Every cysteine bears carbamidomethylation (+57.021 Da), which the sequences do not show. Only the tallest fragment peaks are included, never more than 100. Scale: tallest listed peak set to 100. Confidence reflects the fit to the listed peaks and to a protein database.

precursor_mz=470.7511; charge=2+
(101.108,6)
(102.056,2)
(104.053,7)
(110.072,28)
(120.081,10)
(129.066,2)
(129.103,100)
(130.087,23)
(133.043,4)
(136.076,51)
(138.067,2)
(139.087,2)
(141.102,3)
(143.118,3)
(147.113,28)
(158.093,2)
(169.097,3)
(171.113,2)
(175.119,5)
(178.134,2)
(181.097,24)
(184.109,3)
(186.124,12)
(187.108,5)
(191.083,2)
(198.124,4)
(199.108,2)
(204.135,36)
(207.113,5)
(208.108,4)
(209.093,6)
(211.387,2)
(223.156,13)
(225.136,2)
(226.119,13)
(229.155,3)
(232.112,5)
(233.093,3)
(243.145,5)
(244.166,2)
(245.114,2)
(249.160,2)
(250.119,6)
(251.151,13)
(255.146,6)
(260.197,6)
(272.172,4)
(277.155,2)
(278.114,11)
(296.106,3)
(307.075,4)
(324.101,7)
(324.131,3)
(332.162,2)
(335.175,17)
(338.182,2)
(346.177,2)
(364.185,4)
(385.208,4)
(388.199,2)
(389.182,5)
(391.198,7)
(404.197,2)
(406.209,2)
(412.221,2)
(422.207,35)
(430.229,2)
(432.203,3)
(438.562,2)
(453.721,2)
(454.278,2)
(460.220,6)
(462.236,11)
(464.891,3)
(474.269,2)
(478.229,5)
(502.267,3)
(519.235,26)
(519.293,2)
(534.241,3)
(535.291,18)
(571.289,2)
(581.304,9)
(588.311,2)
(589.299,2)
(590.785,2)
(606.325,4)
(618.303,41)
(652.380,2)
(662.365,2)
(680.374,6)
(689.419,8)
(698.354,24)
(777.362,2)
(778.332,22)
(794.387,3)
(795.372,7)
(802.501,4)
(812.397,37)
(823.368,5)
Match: KNYLSMGK (confident)
PTMs: none
Theoretical neutral mass: 939.4848 Da
Precursor mass error: +3.0 ppm
Matched intensity: 59%
Backbone bonds with an ion: 7 of 7
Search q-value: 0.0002
Source protein: Metalloendopeptidase (LOC116303691, A0A6P8IRY5)
Peak identities:
m/z 101.11: a1
m/z 104.05: immonium M
m/z 129.10: y1-H2O
m/z 130.09: y1-NH3
m/z 136.08: immonium Y
m/z 147.11: y1
m/z 186.12: y2-H2O
m/z 187.11: y2-NH3
m/z 204.14: y2
m/z 225.14: b2-H2O
m/z 226.12: b2-NH3
m/z 243.15: b2
m/z 249.16: YL-CO internal
m/z 250.12: NY-CO internal
m/z 277.16: YL internal
m/z 278.11: NY internal
m/z 332.16: LSM internal
m/z 335.18: y3
m/z 346.18: YLS-H2O internal
m/z 364.19: YLS internal
m/z 388.20: b3-H2O
m/z 389.18: b3-NH3
m/z 391.20: NYL internal
m/z 404.20: y4-H2O
m/z 406.21: b3
m/z 422.21: y4
m/z 462.24: parent-NH3++
m/z 478.23: NYLS internal
m/z 502.27: b4-NH3
m/z 519.29: b4
m/z 535.29: y5
m/z 588.31: b5-H2O
m/z 589.30: b5-NH3
m/z 606.33: b5
m/z 698.35: y6
m/z 777.36: b7-NH3
m/z 794.39: b7
m/z 795.37: y7-NH3
m/z 812.40: y7
Likely interfering peptide: YCVSCPR (2+, m/z 471.20): y1 175.12, y2 272.17, b2 324.10, y3 432.20, y4 519.24, y5 618.30, y6 778.33

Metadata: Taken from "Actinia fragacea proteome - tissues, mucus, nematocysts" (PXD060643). Material from Actinia fragacea was analysed. Experimental condition: extract: SDT buffer protein extract, trypsin digest. Proteins were cut into peptides with trypsin. The instrument in this experiment was Q Exactive HF; ions were fragmented by HCD.